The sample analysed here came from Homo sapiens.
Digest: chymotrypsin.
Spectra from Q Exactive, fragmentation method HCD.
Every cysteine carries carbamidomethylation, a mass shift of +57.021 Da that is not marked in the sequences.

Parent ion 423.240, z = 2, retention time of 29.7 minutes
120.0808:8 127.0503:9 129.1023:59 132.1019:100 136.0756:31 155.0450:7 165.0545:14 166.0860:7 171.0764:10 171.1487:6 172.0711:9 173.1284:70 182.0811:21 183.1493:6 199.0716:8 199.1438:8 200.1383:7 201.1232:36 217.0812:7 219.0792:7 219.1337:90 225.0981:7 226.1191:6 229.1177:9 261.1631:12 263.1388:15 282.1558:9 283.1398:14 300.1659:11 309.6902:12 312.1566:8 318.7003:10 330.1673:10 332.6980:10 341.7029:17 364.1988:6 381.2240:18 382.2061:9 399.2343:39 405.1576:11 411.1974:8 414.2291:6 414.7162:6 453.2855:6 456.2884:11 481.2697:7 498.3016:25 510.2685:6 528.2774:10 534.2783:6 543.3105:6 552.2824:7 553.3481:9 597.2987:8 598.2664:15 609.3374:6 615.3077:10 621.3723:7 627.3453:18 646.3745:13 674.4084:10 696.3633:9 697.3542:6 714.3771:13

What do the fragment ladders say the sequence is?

Precursor: m/z 423.240; charge: 2+; neutral mass: 844.465 Da.

The y series goes from the C-terminus, and its starting value is water plus a proton (19.018):
y1 132.1019: +113.0841 = L/I
y2 219.1337: +87.0318 = S
y ion 674.4084: +455.2747 = a stretch of undetermined residues
From the last y ion to the intact peptide (MH+): 171.06 = a mass that would fit G + N

b ladder as read from the N-terminus, with a proton (1.007) as the base:
b2 172.0711: +171.0638 = a mass that would fit G + N
b3 300.1659: +128.0948 = K
b4 399.2343: +99.0684 = V
b5 498.3016: +99.0673 = V
b6 627.3453: +129.0437 = E
b7 714.3771: +87.0318 = S
Difference between MH+ less water and the last b ion: 113.09 = L/I

These singly charged ions give only part of the sequence: (171.0638 Da)KVVESL. Read L as L or I.

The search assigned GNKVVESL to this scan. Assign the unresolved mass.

171.0638 Da is GN, whose residues add up to 171.064.
The whole peptide comes to 844.465 Da, against 844.465 measured.

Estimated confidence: 0.99
Ion assignments: 132.1019 [y1], 155.0450 [b2-17], 171.1487 [int. VV-28], 172.0711 [b2], 199.0716 [int. ES-18], 199.1438 [int. VV], 201.1232 [y2-18], 217.0812 [int. ES], 219.1337 [y2], 229.1177 [int. VE], 282.1558 [b3-18], 283.1398 [b3-17], 300.1659 [b3], 330.1673 [y3-18], 381.2240 [b4-18], 382.2061 [b4-17], 399.2343 [b4], 498.3016 [b5], 609.3374 [b6-18], 627.3453 [b6], 674.4084 [y6], 696.3633 [b7-18], 697.3542 [b7-17], 714.3771 [b7]